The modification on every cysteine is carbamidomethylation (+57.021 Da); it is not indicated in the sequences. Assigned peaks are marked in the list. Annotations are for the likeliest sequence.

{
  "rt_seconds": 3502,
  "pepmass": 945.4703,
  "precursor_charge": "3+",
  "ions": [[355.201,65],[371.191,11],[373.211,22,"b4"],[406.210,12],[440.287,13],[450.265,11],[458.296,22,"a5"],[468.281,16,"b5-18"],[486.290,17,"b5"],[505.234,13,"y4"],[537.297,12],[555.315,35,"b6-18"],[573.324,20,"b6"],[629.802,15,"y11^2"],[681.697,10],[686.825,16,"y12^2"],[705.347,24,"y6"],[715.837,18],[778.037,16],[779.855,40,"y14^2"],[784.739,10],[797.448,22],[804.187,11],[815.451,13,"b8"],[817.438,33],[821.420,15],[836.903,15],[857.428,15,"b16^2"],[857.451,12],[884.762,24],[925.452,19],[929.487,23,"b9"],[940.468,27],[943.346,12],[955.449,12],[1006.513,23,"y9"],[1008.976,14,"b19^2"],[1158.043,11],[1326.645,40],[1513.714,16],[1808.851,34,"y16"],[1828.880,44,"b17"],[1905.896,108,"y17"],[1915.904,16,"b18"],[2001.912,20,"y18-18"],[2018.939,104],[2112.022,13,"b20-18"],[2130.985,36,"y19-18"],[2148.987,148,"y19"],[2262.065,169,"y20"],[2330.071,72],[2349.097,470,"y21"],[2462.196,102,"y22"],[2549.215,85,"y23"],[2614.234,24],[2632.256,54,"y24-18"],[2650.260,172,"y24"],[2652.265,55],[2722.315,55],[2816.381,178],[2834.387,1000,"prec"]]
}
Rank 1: LATSLSLENPHIEGNHDSTISLNTDR
Estimated confidence: 99%
Modified residues: none; Formula: C118H192N36O45; Theoretical neutral mass: 2833.3842 Da; Backbone bonds with an ion: 18 of 25; Order taken from the database: L1-A2, H11-I12, E13-G14, S21-L22, N23-R26

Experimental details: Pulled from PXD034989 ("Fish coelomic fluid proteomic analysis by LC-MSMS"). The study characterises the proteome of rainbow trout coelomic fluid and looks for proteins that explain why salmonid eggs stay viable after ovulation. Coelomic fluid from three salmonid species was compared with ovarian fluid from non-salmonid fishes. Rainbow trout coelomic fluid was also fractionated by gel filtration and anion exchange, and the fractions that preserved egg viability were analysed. Enzyme: trypsin. Note that the instrument was timsTOF Pro.